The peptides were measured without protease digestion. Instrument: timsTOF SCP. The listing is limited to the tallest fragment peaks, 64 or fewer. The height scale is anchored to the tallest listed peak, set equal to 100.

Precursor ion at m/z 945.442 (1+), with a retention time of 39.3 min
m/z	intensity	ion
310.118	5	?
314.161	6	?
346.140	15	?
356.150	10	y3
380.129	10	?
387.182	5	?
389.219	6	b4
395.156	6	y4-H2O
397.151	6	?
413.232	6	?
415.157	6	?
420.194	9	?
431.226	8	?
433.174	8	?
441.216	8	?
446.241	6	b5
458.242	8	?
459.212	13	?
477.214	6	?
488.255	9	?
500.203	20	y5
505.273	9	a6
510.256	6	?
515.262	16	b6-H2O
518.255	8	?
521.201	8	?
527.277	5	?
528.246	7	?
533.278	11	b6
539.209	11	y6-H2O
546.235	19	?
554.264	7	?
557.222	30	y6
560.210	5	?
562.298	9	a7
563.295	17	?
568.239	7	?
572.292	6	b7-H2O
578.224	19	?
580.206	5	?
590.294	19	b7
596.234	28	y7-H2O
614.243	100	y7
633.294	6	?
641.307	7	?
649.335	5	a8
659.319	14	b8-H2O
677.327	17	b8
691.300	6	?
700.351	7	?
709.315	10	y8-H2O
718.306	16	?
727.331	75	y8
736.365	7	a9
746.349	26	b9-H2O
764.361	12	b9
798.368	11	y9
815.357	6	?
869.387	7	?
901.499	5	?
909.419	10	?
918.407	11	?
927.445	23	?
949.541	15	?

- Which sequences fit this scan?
  - FAIGGSGSSY: high

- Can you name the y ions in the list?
  y3, y5, y6, y7, y8 and y9.

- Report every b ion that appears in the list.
  b4, b5, b6, b7, b8 and b9.

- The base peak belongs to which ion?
  The ion y7 accounts for m/z 614.243: the last 7 residues (GGSGSSY), charge 1+.

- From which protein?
  Proteasome subunit beta type-6 (PSMB6, P28072), residues 159 to 168.